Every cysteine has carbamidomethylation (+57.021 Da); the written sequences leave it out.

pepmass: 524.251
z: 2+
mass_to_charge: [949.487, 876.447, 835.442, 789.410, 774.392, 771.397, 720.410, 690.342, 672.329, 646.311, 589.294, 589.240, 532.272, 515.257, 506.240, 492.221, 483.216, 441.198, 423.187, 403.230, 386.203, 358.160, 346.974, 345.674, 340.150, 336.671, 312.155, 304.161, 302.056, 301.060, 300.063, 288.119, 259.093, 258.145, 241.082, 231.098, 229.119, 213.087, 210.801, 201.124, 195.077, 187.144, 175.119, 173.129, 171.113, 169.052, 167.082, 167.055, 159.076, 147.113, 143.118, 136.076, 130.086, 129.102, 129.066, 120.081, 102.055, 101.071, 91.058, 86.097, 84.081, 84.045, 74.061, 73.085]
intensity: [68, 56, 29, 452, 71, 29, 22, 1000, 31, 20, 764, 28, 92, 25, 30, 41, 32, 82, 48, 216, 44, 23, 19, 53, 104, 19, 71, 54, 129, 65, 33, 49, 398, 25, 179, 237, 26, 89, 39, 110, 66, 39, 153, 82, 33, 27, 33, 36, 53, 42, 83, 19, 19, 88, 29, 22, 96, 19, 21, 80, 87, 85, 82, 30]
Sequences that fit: {"EEVTGEVER": "99%"}
PTMs: none; Chemical formula: C42H70N12O19; Monoisotopic mass: 1046.4880 Da; Cleavages seen: 7 of 8; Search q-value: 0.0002; Species: Candidatus Nitrosocaldus; Measured neutral mass: 1046.487 Da
Identified fragments: immonium T (74.061), immonium E-H2O (84.045), a1 (102.055), int. TG (159.076), int. VT-CO (173.129), y1 (175.119), int. VT (201.124), int. EV (229.119), a2 (231.098), b2-H2O (241.082), int. VTG (258.145), b2 (259.093), int. TGE (288.119), y2 (304.161), y6-H2O^2 (336.671), b3-H2O (340.150), y6^2 (345.674), b3 (358.160), y3-NH3 (386.203), y3 (403.230), b4-H2O (441.198), y4 (532.272), y5 (589.294), y6-H2O (672.329), y6 (690.342), y7-H2O (771.397), y7 (789.410)

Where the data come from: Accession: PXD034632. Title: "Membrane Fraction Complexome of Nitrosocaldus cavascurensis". Biological source: Candidatus Nitrosocaldus cavascurensis. Protease: trypsin. The instrument was Q Exactive HF. Charge deconvolution was applied to those fragments whose charge was readable.